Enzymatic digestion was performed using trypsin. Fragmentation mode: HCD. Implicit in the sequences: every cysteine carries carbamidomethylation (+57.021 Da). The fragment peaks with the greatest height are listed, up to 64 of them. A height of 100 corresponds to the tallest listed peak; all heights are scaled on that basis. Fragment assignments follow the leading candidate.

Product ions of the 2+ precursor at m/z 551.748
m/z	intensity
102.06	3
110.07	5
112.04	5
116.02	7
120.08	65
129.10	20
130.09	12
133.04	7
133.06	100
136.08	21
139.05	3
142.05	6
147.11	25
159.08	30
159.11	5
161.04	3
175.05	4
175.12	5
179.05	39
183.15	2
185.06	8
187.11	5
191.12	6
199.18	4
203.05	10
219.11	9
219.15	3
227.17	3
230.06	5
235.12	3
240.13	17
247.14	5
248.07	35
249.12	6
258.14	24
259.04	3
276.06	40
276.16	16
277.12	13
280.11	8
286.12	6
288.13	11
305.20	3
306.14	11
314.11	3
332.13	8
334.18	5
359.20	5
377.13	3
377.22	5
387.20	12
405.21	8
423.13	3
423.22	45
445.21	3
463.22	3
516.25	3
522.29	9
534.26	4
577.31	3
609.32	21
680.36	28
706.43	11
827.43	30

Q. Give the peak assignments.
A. 147.11 = y1, 276.16 = y2, 423.22 = y3, 522.29 = y4, 609.32 = y5, 680.36 = y6, 827.43 = y7, 276.06 = b2, 423.13 = b3, 129.10 = y1-H2O, 130.09 = y1-NH3, 258.14 = y2-H2O, 405.21 = y3-H2O, 259.04 = b2-NH3, 248.07 = a2, 159.08 = internal AS, 159.11 = internal SV-CO, 187.11 = internal SV, 191.12 = internal FA-CO, 219.11 = internal FA, 219.15 = internal VF-CO, 247.14 = internal VF, 249.12 = internal FE-CO, 277.12 = internal FE, 288.13 = internal FAS-H2O, 306.14 = internal FAS, 334.18 = internal SVF, 102.06 = immonium E, 120.08 = immonium F, 133.04 = immonium C(cam)

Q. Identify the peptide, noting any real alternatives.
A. N[+0.9840]CFASVFEK - 99%

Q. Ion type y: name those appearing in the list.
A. y1, y2, y3, y4, y5, y6 and y7.